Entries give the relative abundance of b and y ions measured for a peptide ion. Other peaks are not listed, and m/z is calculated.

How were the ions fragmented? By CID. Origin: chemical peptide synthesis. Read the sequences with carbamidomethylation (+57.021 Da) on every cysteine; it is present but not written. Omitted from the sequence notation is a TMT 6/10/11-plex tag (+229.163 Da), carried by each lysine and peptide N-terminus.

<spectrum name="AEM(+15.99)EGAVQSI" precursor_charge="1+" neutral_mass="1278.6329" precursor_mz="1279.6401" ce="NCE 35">
<ions>
  <Peak mz="933.455" intensity="100" ann="b7"/>
  <Peak mz="1061.513" intensity="95" ann="b8"/>
  <Peak mz="834.386" intensity="56" ann="b6"/>
  <Peak mz="1148.546" intensity="44" ann="b9"/>
  <Peak mz="706.328" intensity="20" ann="b4"/>
  <Peak mz="430.250" intensity="12" ann="b2"/>
  <Peak mz="763.349" intensity="10" ann="b5"/>
  <Peak mz="577.285" intensity="6" ann="b3"/>
  <Peak mz="979.440" intensity="3" ann="y9"/>
  <Peak mz="850.398" intensity="2" ann="y8"/>
</ions>
</spectrum>

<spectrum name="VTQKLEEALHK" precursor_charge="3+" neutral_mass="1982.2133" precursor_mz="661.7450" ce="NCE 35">
<ions>
  <Peak mz="534.816" intensity="100" ann="y7++"/>
  <Peak mz="915.603" intensity="56" ann="b4"/>
  <Peak mz="376.276" intensity="8" ann="y1"/>
  <Peak mz="735.950" intensity="8" ann="b9++"/>
  <Peak mz="679.408" intensity="6" ann="b8++"/>
  <Peak mz="513.335" intensity="5" ann="y2"/>
  <Peak mz="579.368" intensity="5" ann="b6++"/>
  <Peak mz="804.480" intensity="5" ann="b10++"/>
  <Peak mz="643.890" intensity="4" ann="b7++"/>
  <Peak mz="827.998" intensity="3" ann="y10++"/>
  <Peak mz="458.305" intensity="2" ann="b4++"/>
  <Peak mz="697.456" intensity="2" ann="y4"/>
  <Peak mz="826.498" intensity="2" ann="y5"/>
  <Peak mz="514.847" intensity="1" ann="b5++"/>
  <Peak mz="626.419" intensity="1" ann="y3"/>
</ions>
</spectrum>

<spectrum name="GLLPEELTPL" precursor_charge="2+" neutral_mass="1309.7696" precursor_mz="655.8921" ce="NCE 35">
<ions>
  <Peak mz="1082.630" intensity="100" ann="b8"/>
  <Peak mz="229.155" intensity="39" ann="y2"/>
  <Peak mz="981.582" intensity="6" ann="b7"/>
  <Peak mz="330.202" intensity="3" ann="y3"/>
  <Peak mz="513.360" intensity="3" ann="b3"/>
  <Peak mz="572.329" intensity="2" ann="y5"/>
  <Peak mz="798.424" intensity="2" ann="y7"/>
  <Peak mz="868.498" intensity="2" ann="b6"/>
  <Peak mz="610.413" intensity="1" ann="b4"/>
  <Peak mz="739.455" intensity="1" ann="b5"/>
</ions>
</spectrum>